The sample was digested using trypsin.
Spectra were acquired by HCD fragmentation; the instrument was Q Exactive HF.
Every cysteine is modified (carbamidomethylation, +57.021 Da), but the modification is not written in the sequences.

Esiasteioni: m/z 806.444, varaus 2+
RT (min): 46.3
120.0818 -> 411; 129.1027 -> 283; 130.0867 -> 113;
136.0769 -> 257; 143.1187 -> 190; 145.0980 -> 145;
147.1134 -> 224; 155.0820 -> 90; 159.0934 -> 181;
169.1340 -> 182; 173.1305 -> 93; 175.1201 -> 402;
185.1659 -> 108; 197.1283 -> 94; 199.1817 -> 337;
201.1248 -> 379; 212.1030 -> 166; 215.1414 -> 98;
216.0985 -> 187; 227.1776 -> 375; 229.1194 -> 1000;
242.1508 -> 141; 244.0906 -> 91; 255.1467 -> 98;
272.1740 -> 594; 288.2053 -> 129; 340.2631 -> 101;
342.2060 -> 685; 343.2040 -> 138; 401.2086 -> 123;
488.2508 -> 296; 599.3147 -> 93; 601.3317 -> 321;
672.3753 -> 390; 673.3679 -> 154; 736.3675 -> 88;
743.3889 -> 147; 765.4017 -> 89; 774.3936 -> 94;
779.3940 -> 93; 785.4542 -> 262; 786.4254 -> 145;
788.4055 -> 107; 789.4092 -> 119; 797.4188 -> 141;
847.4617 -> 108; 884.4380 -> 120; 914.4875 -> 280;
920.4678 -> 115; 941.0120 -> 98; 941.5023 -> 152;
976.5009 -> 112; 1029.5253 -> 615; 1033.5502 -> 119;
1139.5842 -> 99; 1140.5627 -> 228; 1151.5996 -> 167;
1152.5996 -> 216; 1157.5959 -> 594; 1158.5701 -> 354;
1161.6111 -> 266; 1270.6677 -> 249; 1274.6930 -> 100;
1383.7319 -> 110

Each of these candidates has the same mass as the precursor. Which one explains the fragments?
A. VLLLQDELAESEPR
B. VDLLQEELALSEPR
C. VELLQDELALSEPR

It is C, VELLQDELALSEPR. Compare the matched b and y ions: 4 for A, 8 for B and 14 for C.

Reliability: 99%
Peak identities: 229.1194 (b2), 342.2060 (b3), 1029.5253 (y9), 1157.5959 (y10), 272.1740 (y2), 175.1201 (y1), 672.3753 (y6), 201.1248 (a2), 227.1776 (int LL), 199.1817 (int LL-CO), 601.3317 (y5), 488.2508 (y4), 914.4875 (y8), 785.4542 (y7), 1270.6677 (y11), 1140.5627 (y10-NH3), 797.4188 (prec-H2O++), 242.1508 (int LQ), 401.2086 (y3), 1383.7319 (y12), 1139.5842 (y10-H2O), 255.1467 (y2-NH3)